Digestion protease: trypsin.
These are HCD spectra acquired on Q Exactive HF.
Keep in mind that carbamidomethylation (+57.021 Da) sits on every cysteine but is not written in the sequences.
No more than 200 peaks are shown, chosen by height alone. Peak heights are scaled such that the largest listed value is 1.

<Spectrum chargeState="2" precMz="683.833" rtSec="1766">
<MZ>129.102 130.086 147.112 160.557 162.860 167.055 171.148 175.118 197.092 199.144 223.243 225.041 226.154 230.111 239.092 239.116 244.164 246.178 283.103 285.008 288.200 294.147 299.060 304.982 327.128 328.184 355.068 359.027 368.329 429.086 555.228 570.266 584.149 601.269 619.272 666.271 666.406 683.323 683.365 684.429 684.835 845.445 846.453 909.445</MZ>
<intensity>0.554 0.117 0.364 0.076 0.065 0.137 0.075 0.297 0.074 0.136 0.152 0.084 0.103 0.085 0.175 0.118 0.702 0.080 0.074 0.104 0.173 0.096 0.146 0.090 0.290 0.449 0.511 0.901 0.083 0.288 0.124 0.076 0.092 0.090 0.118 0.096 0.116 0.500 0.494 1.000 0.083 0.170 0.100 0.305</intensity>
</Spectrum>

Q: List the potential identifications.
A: QTDIPNKFEM(+15.99)K
Match confidence: very strong, 99%
Other candidates: -

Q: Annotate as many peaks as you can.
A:
y1	147.112
y2	294.147
y7	909.445
b2	230.111
y1-H2O	129.102
y1-NH3	130.086
y7-CH4SO	845.445
b3-H2O	327.128
y7-CH4SO isotope	846.453

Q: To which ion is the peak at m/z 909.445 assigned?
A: The ion observed at m/z 909.445 is y7. It represents the last 7 residues (PNKFEMK), charge 1+.

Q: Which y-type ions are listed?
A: y1, y2 and y7.

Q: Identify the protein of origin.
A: E3 ubiquitin-protein ligase NEDD4 (Nedd4, P46935), residues 523 to 533.